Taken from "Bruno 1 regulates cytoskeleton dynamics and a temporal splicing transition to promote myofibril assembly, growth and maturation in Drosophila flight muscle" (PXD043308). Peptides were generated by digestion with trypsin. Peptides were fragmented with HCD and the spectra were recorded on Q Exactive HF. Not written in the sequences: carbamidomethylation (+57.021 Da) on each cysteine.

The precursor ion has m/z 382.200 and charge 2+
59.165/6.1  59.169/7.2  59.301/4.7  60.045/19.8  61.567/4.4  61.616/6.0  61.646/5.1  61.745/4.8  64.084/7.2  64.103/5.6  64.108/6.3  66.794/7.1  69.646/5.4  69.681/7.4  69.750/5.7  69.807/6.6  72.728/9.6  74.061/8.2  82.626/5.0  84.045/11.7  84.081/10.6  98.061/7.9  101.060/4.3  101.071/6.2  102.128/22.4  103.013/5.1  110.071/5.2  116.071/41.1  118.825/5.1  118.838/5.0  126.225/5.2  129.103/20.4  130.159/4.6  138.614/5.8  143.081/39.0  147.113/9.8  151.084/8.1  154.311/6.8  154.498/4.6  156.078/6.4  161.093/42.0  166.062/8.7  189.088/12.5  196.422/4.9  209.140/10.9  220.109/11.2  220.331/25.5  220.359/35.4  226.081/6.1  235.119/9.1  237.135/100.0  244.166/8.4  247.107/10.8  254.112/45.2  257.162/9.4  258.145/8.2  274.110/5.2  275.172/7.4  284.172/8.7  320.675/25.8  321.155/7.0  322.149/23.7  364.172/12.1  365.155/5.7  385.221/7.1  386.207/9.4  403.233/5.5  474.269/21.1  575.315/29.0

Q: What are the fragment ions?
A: 147.113 -> y1 | 275.172 -> y2 | 403.233 -> y3 | 474.269 -> y4 | 575.315 -> y5 | 189.088 -> b2 | 129.103 -> y1-H2O | 257.162 -> y2-H2O | 258.145 -> y2-NH3 | 385.221 -> y3-H2O | 386.207 -> y3-NH3 | 60.045 -> a1 | 161.093 -> a2 | 74.061 -> Imm-T | 84.045 -> Imm-Q-NH3 | 84.081 -> Imm-K-NH3 | 101.071 -> Imm-Q

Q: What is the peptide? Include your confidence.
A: STTAQQK, secure

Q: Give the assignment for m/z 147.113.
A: The identity of the m/z 147.113 peak is y1: the last residue (K), charge 1+.